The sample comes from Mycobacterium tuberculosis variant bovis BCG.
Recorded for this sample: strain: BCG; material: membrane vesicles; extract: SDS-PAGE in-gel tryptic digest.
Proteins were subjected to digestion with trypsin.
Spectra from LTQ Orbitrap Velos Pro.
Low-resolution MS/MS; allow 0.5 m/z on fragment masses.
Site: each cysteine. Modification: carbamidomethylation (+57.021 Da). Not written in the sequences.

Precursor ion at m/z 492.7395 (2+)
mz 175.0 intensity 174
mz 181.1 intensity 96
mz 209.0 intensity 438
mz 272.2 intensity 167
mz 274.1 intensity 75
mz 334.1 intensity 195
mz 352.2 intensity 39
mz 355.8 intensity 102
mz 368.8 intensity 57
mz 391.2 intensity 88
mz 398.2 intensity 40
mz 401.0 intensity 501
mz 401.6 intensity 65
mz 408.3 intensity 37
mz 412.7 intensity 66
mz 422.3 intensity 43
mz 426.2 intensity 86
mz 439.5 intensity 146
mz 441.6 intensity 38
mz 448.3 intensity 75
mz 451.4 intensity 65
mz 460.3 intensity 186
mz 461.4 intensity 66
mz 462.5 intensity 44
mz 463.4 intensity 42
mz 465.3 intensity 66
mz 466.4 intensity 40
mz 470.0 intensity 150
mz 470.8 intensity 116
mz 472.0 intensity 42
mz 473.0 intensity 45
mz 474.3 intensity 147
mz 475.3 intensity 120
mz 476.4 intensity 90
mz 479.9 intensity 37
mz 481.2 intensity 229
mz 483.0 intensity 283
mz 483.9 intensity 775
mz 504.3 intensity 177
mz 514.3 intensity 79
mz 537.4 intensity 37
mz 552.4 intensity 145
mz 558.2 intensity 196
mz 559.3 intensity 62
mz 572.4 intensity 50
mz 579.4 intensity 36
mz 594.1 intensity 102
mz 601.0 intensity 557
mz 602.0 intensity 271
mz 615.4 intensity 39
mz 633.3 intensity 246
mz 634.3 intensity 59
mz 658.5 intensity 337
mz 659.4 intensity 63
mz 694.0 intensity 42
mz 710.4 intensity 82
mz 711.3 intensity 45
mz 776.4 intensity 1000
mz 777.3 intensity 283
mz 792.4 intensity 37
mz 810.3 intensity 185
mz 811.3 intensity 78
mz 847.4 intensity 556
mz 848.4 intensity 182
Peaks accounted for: 175.0 y1, 181.1 a2, 209.0 b2, 272.2 y2-H2O, 334.1 b3-H2O, 352.2 b3, 391.2 y3, 481.2 b4, 483.9 p-H2O++, 504.3 y4, 633.3 y5, 634.3 y5 isotope, 776.4 y6, 777.3 y6 isotope, 792.4 b7-H2O, 810.3 b7, 811.3 b7 isotope, 847.4 y7, 848.4 y7 isotope
Top candidate: HAE(+14.02)EITDR, 0.90
PTMs: methylation on E3
Intensity explained: 50%
Bond coverage: 6 of 7
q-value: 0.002
From protein: Bacterioferritin BfrA (bfr, P9WPQ9)
Taxon: Mycobacterium tuberculosis